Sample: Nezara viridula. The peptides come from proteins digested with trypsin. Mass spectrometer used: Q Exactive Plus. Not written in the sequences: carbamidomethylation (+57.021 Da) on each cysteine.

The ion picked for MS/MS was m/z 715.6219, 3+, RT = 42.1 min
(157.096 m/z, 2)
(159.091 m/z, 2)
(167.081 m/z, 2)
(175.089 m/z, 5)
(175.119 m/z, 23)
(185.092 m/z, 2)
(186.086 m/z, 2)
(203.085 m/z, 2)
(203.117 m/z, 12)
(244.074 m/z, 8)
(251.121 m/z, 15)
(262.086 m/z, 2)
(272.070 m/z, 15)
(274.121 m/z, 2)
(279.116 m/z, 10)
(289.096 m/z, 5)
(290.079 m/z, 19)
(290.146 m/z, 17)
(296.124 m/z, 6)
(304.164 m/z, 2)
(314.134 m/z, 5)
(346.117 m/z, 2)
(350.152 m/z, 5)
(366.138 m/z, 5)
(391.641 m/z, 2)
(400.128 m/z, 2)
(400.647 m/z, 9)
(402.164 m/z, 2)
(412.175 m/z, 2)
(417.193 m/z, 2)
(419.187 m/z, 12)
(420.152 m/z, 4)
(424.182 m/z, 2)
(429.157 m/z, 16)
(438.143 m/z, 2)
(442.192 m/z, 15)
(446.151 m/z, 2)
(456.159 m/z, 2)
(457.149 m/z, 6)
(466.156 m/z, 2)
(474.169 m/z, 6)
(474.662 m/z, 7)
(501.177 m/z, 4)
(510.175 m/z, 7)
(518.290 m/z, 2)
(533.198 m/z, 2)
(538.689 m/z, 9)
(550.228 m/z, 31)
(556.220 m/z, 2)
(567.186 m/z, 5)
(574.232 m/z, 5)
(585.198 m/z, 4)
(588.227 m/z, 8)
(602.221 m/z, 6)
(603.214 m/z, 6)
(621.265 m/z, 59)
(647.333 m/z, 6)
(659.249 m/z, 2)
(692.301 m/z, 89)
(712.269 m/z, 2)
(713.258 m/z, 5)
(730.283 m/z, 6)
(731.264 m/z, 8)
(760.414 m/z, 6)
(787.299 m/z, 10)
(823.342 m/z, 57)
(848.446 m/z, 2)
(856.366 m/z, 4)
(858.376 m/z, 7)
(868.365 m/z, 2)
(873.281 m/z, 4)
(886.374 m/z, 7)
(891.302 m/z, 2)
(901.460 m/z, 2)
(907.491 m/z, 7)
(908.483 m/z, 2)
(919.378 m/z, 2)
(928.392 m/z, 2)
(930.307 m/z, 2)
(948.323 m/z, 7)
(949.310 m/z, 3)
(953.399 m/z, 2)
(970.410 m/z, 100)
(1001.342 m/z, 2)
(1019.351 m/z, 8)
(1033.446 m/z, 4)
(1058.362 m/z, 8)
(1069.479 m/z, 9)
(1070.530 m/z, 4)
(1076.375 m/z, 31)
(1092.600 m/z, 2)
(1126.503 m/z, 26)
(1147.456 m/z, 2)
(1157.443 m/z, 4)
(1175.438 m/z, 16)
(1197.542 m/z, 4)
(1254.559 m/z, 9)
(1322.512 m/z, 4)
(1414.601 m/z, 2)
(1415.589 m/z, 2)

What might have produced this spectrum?
ECPSEQCGAGVFMAAMEDR (confidence 99%)

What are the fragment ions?
175.119 is y1; 290.146 is y2; 419.187 is y3; 550.228 is y4; 621.265 is y5; 692.301 is y6; 823.342 is y7; 412.175 is y7++; 970.410 is y8; 1069.479 is y9; 1126.503 is y10; 1197.542 is y11; 1254.559 is y12; 1414.601 is y13; 928.392 is y17++; 290.079 is b2; 474.169 is b4; 603.214 is b5; 731.264 is b6; 891.302 is b7; 948.323 is b8; 1019.351 is b9; 1076.375 is b10; 1175.438 is b11; 1322.512 is b12; 402.164 is y3-NH3; 533.198 is y4-NH3; 919.378 is y17-H2O++; 272.070 is b2-H2O; 456.159 is b4-H2O; 585.198 is b5-H2O; 713.258 is b6-H2O; 873.281 is b7-H2O; 930.307 is b8-H2O; 1001.342 is b9-H2O; 1058.362 is b10-H2O; 1157.443 is b11-H2O; 262.086 is a2; 1147.456 is a11; 157.096 is internal GV; 167.081 is internal PS-H2O; 175.089 is internal MA-CO; 185.092 is internal PS; 186.086 is internal GAG; 203.085 is internal MA; 251.121 is internal FM-CO; 274.121 is internal MAA; 279.116 is internal FM; 289.096 is internal QC; 296.124 is internal PSE-H2O; 304.164 is internal GVF; 314.134 is internal PSE; 346.117 is internal QCG; 350.152 is internal FMA; 442.192 is internal PSEQ; 602.221 is internal PSEQC; 659.249 is internal PSEQCG
Another precursor seems to contribute: IITQGDAADGMYFIEQGSVK (3+, m/z 715.02): 518.290 is y5; 647.333 is y6; 760.414 is y7; 907.491 is y8